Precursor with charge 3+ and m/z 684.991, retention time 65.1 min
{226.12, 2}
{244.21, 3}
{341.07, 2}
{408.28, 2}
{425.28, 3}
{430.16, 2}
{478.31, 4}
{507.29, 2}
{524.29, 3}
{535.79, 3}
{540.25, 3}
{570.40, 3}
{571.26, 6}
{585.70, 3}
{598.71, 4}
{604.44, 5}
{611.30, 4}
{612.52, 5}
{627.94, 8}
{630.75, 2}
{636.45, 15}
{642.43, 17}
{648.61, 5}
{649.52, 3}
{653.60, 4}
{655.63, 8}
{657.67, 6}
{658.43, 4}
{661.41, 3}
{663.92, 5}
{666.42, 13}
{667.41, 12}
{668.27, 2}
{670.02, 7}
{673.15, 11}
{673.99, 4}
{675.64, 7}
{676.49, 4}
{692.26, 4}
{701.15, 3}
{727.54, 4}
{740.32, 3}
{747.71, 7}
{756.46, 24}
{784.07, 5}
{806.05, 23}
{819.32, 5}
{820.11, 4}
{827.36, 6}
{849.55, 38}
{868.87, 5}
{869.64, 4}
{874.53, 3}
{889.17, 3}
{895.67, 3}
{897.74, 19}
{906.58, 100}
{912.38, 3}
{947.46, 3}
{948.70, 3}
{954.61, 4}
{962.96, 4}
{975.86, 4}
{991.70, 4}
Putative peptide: AGINSVQELADKSEADM[+15.9949]MK
Probability: 0.55
Close rivals: AGINSVQELADKSEADMM[+15.9949]K [0.45]
Taxon: Staphylococcus aureus
Peak labels (best match):
ion	m/z
y4	540.25
y5	611.30
y6	740.32
y7	827.36
y9 2+	535.79
y10 2+	571.26
y11 2+	627.94
y13 2+	756.46
y15 2+	849.55
y16 2+	906.58
y17 2+	962.96
b9	912.38
b6-H2O	524.29
y17 3+ or a7	642.43
y14 2+ or b16-H2O 2+	806.05
y16-H2O 2+ or y16-NH3 2+	897.74

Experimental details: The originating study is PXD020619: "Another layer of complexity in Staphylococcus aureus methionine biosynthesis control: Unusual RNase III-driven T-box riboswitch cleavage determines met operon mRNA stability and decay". Taxonomy: Staphylococcus aureus subsp. aureus str. Newman. The sample: strain: Newman; material: cells; medium: chemically defined medium without methionine; treatment: methionine addition after methionine deprivation; dose: 10 mM methionine; time: 240 min after methionine addition; method: Orbitrap Elite, label-free. The enzyme used for digestion was trypsin. Ion dissociation was performed by CID. Low-resolution MS/MS; allow 0.5 m/z on fragment masses.